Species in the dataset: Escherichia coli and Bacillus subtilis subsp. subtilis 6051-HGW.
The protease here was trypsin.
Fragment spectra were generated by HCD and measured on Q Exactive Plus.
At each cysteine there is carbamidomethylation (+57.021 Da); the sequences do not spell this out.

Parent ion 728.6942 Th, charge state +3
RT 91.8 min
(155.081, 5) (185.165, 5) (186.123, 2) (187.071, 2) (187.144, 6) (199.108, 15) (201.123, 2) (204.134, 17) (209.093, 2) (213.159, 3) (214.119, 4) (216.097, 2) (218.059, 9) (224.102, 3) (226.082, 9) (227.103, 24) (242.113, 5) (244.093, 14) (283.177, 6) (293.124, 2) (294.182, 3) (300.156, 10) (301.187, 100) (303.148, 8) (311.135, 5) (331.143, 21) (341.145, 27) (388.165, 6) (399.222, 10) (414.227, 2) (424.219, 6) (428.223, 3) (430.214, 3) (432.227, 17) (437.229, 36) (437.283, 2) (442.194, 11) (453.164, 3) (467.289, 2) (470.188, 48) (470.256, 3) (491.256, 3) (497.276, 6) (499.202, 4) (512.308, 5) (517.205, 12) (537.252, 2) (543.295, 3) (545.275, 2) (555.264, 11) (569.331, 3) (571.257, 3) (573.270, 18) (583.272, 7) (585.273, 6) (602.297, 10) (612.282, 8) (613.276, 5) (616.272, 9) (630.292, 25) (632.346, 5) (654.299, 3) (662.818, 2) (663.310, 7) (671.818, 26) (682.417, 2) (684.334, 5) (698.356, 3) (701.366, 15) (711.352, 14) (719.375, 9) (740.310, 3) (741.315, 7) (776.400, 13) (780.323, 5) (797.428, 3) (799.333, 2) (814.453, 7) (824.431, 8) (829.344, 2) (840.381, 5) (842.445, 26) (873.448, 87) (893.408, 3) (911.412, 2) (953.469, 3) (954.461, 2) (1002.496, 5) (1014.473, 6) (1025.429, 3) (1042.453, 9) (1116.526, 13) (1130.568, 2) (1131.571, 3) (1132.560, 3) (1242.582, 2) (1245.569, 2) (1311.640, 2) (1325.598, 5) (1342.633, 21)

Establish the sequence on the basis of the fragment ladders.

Precursor m/z 728.6942 at 3+ works out to 2183.061 Da neutral mass.

Starting from water plus a proton (19.018), the y series reads from the C-terminus:
y2 204.134: +185.116 = a gap, perhaps G + K
y3 301.187: +97.053 = P
y4 432.227: +131.040 = M
y6 632.346: +200.119 = a gap, perhaps L/I + S, or T + V
y7 719.375: +87.029 = S
y8 776.400: +57.025 = G
y9 873.448: +97.048 = P
y10 1002.496: +129.048 = E
y11 1116.526: +114.030 = N
y12 1245.569: +129.043 = E
y13 1342.633: +97.064 = P
Subtract the last y ion from the whole peptide (MH+): 841.44 = residues not identified by this step

b ladder from the N-terminus, baseline proton = 1.007:
b2 218.059: +217.052 = a gap, perhaps C(+57.02) + G
b3 331.143: +113.084 = L/I
b4 388.165: +57.022 = G
b5 517.205: +129.040 = E
b6 630.292: +113.087 = L/I
b8 842.445: +212.153 = a gap, perhaps L/I + V

Putting the steps together: [gap 217.052]LGEL[gap 212.153]PENEPGS[gap 200.119]MP[gap 185.116]. This is not a full sequence. L = Leu or Ile.

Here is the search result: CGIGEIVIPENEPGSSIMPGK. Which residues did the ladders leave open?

217.052 Da is C(cam)G, whose residues add up to 217.052.
212.153 Da is VI, whose residues add up to 212.152.
200.119 Da is SI, whose residues add up to 200.116.
185.116 Da is GK, whose residues add up to 185.116.
The peptide's calculated mass is 2183.060 Da.

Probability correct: 99%
Peak annotations:
ion	m/z
y3	301.187
y9	873.448
PENE internal	470.188
y9++	437.229
PEN internal	341.145
y13++	671.818
b8	842.445
b6	630.292
PE internal	227.103
b3	331.143
y13	1342.633
PGSSIM internal	573.270
y4	432.227
y2	204.134
y7-H2O	701.366
PE-CO internal	199.108
b7-H2O	711.352
EN internal	244.093
y8	776.400
y11	1116.526
b5	517.205
GEIV internal	399.222
a6	602.297
IGE internal	300.156
EN-H2O internal	226.082
b2	218.059
y7	719.375
b6-H2O	612.282
b8-H2O	824.431
a3	303.148
y13-NH3++	663.310
a8	814.453
y3-H2O	283.177
b4	388.165
PG internal	155.081
y10	1002.496
IV-CO internal	185.165
y6	632.346
y13-NH3	1325.598
PGS internal	242.113
b5-H2O	499.202
IV internal	213.159
PGS-H2O internal	224.102
y9-H2O++	428.223
EN-CO internal	216.097
GE internal	187.071
SI internal	201.123
y13-H2O++	662.818
PE-H2O internal	209.093
y12	1245.569
y2-H2O	186.123